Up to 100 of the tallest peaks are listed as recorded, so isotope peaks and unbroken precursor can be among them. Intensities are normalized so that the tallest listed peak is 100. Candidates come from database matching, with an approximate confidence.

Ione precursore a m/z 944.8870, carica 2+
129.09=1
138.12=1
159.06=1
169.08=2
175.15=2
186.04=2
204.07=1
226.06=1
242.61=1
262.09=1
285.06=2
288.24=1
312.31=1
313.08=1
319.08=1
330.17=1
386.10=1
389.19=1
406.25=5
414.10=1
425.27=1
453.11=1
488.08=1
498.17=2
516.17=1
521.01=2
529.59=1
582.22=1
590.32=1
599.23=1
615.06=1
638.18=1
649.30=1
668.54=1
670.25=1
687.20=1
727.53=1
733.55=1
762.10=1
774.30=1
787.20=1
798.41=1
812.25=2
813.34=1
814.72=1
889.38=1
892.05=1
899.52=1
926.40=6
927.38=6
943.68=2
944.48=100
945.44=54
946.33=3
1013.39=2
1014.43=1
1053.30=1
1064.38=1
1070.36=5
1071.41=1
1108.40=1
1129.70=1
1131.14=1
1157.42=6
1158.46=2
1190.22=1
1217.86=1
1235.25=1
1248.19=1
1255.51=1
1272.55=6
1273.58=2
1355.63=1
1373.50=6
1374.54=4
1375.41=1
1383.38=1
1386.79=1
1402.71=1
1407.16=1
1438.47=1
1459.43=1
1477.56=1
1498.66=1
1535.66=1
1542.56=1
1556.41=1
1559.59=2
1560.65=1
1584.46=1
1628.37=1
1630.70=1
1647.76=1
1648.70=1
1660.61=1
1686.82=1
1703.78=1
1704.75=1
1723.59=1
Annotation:
159.06 → imm W
169.08 → b2-17
175.15 → y1
186.04 → b2
226.06 → b3-17
262.09 → y2
319.08 → y3
330.17 → b4
389.19 → y4-17
406.25 → y4
498.17 → b5-18
516.17 → b5
521.01 → y5
599.23 → b6-18
649.30 → y6
687.20 → y13^2+
812.25 → y7
813.34 → y7 isotope
926.40 → y8
1013.39 → y9
1014.43 → y9 isotope
1070.36 → y10
1071.41 → y10 isotope
1157.42 → y11
1158.46 → y11 isotope
1272.55 → y12
1273.58 → y12 isotope
1373.50 → y13
1374.54 → y13 isotope
1559.59 → y14
1560.65 → y14 isotope
1703.78 → y16
1704.75 → y16 isotope
Proposed sequence: GQGSWTDSGSNYQDSGSR
P(correct): 0.99
Modified residues: none | Elemental formula: C75H109N25O33 | Monoisotopic mass: 1887.7620 Da | Precursor error: -1.3 ppm | Explained intensity: 27% | Backbone bonds with an ion: 15 of 17 | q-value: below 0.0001 | From protein: Protein FAM98A (LOC108716684, A0A1L8G7P0) | Location: 377-394 | Measured neutral mass: 1887.759 Da

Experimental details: The sample comes from Xenopus laevis. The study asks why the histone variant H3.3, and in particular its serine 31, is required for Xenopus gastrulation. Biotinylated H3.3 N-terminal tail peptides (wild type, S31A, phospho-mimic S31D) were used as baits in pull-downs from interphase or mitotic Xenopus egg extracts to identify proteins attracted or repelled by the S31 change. The sample: material: egg extract; extract: biotinylated H3.3 N-terminal tail peptide pull-down, streptavidin beads. Peptides were produced with trypsin as the protease. Mass spectrometer: Orbitrap Fusion. Fragmentation method: HCD. Fragment tolerance: 0.5 m/z.